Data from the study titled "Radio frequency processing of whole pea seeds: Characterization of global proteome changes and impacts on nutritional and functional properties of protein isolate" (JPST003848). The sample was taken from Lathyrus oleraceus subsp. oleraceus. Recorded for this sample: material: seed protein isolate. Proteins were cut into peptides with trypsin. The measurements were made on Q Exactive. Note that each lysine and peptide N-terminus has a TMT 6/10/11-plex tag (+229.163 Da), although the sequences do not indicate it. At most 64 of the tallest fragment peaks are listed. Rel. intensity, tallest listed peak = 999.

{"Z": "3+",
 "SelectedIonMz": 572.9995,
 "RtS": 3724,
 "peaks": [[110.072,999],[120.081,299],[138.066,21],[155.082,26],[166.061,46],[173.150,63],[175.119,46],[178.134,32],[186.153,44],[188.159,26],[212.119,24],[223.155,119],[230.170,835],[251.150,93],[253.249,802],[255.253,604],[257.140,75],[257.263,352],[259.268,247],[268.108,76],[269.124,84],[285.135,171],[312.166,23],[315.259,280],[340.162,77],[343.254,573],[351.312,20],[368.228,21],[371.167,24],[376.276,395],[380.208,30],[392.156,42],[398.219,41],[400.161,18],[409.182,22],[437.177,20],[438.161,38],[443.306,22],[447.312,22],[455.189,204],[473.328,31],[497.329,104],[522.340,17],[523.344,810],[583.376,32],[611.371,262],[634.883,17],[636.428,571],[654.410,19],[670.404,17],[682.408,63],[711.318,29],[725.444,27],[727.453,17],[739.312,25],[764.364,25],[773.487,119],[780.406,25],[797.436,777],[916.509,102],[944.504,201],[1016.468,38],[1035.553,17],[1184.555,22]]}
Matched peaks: 376.276 y1 +K; 523.344 y2 +F; 636.428 y3 +L; 773.487 y4 +H; 343.254 b1 +L; 497.329 b3 +PG; 611.371 b4 +N; 682.408 b5 +A; 797.436 b6 +D; 944.504 b7 +F; 780.406 b6-NH3; 315.259 a1; 583.376 a4; 654.410 a5; 916.509 a7; 155.082 PG internal; 223.155 HL-CO internal; 251.150 HL internal; 257.140 FH-CO internal; 269.124 PGN internal; 285.135 FH internal; 340.162 PGNA internal; 398.219 FHL internal; 400.161 DFH internal; 455.189 PGNAD internal; 110.072 H immonium; 120.081 F immonium; 230.170 intact tag
Interpretation: LPGNADFHLFK - firm
Modified residues: only the fixed ones
Formula: C76[13C]8H127N17[15N]2O19
Share of listed intensity explained: 71%
Cleavages seen: 9 of 10
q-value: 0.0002
Observed mass: 1715.977 Da
Residues the ladder does not order: P2-G3